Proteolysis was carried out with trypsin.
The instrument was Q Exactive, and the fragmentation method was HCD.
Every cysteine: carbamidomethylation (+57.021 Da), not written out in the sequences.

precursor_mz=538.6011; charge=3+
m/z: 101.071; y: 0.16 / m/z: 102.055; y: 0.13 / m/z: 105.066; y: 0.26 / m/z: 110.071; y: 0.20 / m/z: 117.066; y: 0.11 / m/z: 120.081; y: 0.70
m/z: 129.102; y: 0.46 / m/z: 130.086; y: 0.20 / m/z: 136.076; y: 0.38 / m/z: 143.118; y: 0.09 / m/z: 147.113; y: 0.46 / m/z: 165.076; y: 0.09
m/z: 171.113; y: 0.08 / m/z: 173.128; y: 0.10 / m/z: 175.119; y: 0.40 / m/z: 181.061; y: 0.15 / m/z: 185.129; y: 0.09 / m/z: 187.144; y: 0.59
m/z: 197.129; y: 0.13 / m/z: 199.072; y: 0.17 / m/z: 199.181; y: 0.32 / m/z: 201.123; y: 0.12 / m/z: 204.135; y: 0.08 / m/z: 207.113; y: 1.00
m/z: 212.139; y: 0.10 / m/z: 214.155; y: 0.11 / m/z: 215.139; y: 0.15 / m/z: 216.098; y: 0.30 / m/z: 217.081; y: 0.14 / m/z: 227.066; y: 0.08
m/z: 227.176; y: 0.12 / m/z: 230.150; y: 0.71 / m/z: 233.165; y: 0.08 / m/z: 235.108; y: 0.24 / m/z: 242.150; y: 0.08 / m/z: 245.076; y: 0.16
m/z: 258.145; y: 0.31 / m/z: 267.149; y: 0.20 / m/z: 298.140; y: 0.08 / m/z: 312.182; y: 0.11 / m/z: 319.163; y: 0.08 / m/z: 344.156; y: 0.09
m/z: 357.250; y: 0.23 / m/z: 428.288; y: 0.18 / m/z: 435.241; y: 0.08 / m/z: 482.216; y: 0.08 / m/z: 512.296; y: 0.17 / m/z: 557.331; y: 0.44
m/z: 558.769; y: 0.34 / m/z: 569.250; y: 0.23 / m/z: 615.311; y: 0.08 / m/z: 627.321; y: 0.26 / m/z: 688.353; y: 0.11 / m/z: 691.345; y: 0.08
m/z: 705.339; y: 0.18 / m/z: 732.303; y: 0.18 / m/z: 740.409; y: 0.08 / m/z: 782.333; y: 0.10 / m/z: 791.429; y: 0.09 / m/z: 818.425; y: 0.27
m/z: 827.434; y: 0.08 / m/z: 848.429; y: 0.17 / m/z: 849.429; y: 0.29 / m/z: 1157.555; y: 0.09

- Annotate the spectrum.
  y1 (175.12), b2 (216.10), y5 (627.32), immonium H (110.07), y4 (512.30), b2-NH3 (199.07), immonium Q (101.07), immonium E (102.06), y2 (312.18), y10 (1157.56), b3 (344.16), y12-NH3++ (691.35), y7 (827.43), y6 (740.41)

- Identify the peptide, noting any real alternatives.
  1) SQQLSENSLDSLHR (prob. 99%)

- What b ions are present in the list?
  b2 and b3.

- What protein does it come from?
  DENN domain-containing protein 2B (DENND2B, P78524, Homo sapiens), residues 515 to 528; number of other genes with the same peptide: 1.

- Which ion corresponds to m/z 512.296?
  The ion y4 accounts for m/z 512.296: the last 4 residues (SLHR), charge 1+.

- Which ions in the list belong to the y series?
  y1, y2, y4, y5, y6, y7 and y10.